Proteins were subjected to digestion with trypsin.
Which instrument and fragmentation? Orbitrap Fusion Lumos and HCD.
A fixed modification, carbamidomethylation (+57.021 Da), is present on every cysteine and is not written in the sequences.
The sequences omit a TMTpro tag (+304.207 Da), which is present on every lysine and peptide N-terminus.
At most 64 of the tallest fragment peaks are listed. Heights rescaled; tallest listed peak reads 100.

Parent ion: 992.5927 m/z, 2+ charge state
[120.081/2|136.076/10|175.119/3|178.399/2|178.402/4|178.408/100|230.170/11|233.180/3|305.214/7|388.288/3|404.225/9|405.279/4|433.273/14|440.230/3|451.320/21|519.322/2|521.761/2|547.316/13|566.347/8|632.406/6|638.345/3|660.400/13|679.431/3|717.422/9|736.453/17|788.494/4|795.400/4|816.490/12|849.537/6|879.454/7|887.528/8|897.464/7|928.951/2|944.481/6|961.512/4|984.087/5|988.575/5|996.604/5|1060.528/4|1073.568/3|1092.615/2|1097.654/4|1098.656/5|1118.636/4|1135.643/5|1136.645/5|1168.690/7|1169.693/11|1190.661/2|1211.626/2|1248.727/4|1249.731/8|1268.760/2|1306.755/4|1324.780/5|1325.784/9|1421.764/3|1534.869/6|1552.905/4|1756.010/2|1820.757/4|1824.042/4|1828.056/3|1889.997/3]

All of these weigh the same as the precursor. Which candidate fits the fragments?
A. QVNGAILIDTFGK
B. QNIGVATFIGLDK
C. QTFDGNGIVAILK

B, sequence QNIGVATFIGLDK.

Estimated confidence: 0.99
Peak labels:
* 120.081 = F immonium
* 305.214 = whole tag
* 405.279 = a1
* 433.273 = b1
* 451.320 = y1
* 519.322 = a2
* 547.316 = b2
* 566.347 = y2
* 632.406 = a3
* 660.400 = b3
* 679.431 = y3
* 717.422 = b4
* 736.453 = y4
* 788.494 = a5
* 816.490 = b5
* 849.537 = y5
* 887.528 = b6
* 988.575 = b7
* 996.604 = y6
* 1097.654 = y7
* 1098.656 = y7 isotope
* 1135.643 = b8
* 1136.645 = b8 isotope
* 1168.690 = y8
* 1248.727 = b9
* 1324.780 = y10
* 1534.869 = y12-NH3